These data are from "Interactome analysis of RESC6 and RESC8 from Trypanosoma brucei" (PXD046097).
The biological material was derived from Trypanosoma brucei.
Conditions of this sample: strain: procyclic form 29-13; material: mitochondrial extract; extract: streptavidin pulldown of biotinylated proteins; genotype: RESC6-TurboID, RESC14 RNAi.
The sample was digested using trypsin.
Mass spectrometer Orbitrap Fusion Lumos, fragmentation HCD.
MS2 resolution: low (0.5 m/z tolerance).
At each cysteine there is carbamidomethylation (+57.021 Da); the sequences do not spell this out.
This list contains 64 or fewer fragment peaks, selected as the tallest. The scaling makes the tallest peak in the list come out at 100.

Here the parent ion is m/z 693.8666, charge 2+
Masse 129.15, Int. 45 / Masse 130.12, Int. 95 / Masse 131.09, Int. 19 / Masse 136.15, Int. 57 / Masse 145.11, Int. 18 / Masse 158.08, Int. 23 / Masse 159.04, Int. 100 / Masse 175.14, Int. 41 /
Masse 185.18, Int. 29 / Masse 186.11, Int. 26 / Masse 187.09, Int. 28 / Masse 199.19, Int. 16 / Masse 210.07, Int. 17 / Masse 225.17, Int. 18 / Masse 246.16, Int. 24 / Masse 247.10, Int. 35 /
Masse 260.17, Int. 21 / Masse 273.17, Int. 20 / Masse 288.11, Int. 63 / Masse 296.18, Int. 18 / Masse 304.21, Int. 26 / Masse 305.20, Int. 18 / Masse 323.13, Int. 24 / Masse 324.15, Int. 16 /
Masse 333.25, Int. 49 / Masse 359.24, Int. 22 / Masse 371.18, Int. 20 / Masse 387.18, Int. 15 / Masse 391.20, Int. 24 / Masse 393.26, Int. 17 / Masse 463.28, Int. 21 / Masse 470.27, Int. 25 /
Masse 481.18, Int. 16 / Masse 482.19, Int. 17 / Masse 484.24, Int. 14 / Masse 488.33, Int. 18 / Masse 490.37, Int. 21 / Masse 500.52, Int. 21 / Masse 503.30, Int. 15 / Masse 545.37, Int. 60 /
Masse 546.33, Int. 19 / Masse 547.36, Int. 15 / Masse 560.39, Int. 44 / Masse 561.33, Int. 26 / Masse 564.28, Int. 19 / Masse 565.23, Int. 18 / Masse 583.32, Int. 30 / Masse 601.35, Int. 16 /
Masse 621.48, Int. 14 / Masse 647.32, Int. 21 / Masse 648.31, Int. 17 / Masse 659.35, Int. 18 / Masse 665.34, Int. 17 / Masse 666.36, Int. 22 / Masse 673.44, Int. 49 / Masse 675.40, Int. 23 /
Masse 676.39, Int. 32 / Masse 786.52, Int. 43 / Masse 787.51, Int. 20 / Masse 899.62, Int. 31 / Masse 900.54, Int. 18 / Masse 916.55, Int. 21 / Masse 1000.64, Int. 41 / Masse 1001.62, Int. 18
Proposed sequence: N[+0.9840]GDVTLLKPDGTR 98%
Elemental formula: C58H99N17O22; Precursor mass error: +2.6 ppm; Matched intensity: 35%; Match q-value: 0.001; From protein: Manganese/iron superoxide dismutase C-terminal domain-containing protein (Tb04.26G5.610, Q585I1); Position in protein: 376-388; Taxon: Trypanosoma brucei; Neutral mass: 1385.719 Da
Marked peaks: 145.11: a2, 175.14: y1, 260.17: a3, 288.11: b3, 333.25: y3, 359.24: a4, 387.18: b4, 470.27: b5-18, 488.33: b5, 545.37: y5, 546.33: y5 M+1, 583.32: b6-18, 601.35: b6, 673.44: y6, 786.52: y7, 787.51: y7 M+1, 899.62: y8, 900.54: y8 M+1, 1000.64: y9, 1001.62: y9 M+1